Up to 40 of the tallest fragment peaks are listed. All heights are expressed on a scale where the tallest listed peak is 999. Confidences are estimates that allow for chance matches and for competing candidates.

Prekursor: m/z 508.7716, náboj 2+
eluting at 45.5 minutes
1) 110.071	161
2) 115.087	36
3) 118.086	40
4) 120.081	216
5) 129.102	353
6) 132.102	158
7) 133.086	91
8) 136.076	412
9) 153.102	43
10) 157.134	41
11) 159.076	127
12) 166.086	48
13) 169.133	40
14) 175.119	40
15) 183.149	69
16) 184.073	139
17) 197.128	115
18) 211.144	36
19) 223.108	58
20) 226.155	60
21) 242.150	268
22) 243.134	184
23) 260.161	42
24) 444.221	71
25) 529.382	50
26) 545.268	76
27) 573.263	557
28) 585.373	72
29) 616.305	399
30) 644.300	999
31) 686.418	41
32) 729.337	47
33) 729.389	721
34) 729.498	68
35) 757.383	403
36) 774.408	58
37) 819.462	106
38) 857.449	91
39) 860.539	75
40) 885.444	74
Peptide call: GRTEEALQL
How sure: high
Modified residues: none
Chemical formula: C42H73N13O16
Calculated monoisotopic mass: 1015.5298 Da
Share of listed intensity explained: 60%
Cleavages seen: 5 of 8
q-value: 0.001
Measured neutral mass: 1015.529 Da
Residues the ladder does not order: G1-E4
Assignments: 132.102 is y1 | 260.161 is y2 | 444.221 is b4 | 573.263 is b5 | 644.300 is b6 | 757.383 is b7 | 885.444 is b8 | 242.150 is y2-H2O | 243.134 is y2-NH3 | 545.268 is a5 | 616.305 is a6 | 729.389 is a7 | 857.449 is a8

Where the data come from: The sample is from Homo sapiens. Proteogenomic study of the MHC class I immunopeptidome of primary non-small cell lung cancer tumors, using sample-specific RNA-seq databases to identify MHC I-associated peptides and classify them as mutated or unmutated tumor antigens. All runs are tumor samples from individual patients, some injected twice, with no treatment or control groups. Sample conditions: material: lung tumor tissue; clinical group: non-small cell lung carcinoma; extract: MHC class I immunoprecipitation (W6/32), eluted peptides. The peptides were not produced by a protease digestion step. Data were collected on orbitrap.